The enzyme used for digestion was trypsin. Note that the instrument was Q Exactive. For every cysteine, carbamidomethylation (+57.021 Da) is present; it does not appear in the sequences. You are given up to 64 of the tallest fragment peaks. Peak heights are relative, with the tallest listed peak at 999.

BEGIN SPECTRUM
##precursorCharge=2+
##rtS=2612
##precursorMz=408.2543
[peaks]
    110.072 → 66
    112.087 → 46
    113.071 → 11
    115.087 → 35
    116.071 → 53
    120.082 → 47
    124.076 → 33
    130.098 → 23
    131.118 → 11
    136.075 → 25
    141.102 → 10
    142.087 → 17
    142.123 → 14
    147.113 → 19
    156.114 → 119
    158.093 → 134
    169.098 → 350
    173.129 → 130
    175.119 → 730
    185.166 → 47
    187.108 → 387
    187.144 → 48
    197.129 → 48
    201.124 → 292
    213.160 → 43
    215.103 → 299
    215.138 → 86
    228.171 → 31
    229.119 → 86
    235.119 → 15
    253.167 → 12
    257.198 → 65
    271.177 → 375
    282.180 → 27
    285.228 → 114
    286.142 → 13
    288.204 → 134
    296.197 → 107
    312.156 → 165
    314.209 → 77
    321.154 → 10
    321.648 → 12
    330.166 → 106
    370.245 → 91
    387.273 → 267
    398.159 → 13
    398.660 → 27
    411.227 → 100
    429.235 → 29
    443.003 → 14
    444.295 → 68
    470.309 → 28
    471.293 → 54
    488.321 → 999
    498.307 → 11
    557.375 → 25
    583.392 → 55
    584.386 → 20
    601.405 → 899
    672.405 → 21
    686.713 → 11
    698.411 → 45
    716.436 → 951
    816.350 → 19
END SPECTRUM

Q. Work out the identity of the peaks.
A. 488.321 [y4], 716.436 [y6], 601.405 [y5], 175.119 [y1], 187.108 [a2], 271.177 [y2-NH3], 215.103 [b2], 201.124 [internal TV], 387.273 [y3], 312.156 [internal DIT-H2O], 158.093 [y1-NH3], 288.204 [y2], 173.129 [internal TV-CO], 296.197 [internal ITV-H2O], 330.166 [internal DIT], 411.227 [b4-H2O], 370.245 [y3-NH3], 215.138 [internal IT], 229.119 [internal DI], 314.209 [internal ITV], 583.392 [y5-H2O], 471.293 [y4-NH3], 187.144 [internal IT-CO], 197.129 [internal IT-H2O], 185.166 [internal VL-CO], 112.087 [imm R-NH3], 213.160 [internal VL], 429.235 [b4], 470.309 [y4-H2O]

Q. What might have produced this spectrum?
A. VDITVLR (99%)

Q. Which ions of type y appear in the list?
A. y1, y2, y3, y4, y5 and y6.

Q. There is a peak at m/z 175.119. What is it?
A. What appears at m/z 175.119 is y1, namely the last residue (R), charge 1+.